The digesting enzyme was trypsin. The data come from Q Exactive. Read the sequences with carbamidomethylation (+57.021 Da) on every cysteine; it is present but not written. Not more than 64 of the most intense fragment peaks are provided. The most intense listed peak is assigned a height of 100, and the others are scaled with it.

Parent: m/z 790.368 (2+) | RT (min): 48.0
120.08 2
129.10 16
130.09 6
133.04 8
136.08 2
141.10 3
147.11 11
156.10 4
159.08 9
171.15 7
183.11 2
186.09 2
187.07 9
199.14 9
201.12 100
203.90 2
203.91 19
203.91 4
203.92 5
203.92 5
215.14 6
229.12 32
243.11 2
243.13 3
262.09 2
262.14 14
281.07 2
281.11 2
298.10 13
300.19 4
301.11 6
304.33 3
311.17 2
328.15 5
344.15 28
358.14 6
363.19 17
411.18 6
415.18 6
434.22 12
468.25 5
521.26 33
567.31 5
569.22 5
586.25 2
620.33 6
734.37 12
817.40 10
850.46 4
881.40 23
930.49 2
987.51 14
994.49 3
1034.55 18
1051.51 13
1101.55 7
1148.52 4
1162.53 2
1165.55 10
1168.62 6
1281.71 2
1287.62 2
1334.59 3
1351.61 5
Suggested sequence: DIDANGIM(ox)NVSATDK
Probability: 0.99
Mods: oxidation on M8
Elemental formula: C63H106N18O27S
Theoretical neutral mass: 1578.7196 Da
Bond coverage: 13 of 14
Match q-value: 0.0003
Marked peaks: 129.10 (y1-H2O+); 130.09 (y1-NH3+); 147.11 (y1+); 159.08 (int. SA); 186.09 (int. AN); 187.07 (int. DA); 201.12 (a2+); 229.12 (b2+); 243.11 (int. ANG); 262.09 (int. M(ox)N); 262.14 (y2+); 301.11 (int. DAN); 344.15 (b3+); 358.14 (int. DANG); 363.19 (y3+); 415.18 (b4+); 434.22 (y4+); 521.26 (y5+); 569.22 (b6-NH3+); 586.25 (b6+); 620.33 (y6+); 734.37 (y7+); 817.40 (y8-CH4SO+); 881.40 (y8+); 930.49 (y9-CH4SO+); 987.51 (y10-CH4SO+); 994.49 (y9+); 1051.51 (y10+); 1101.55 (y11-CH4SO+); 1148.52 (y11-NH3+); 1165.55 (y11+); 1287.62 (y13-CH4SO+); 1334.59 (y13-NH3+); 1351.61 (y13+)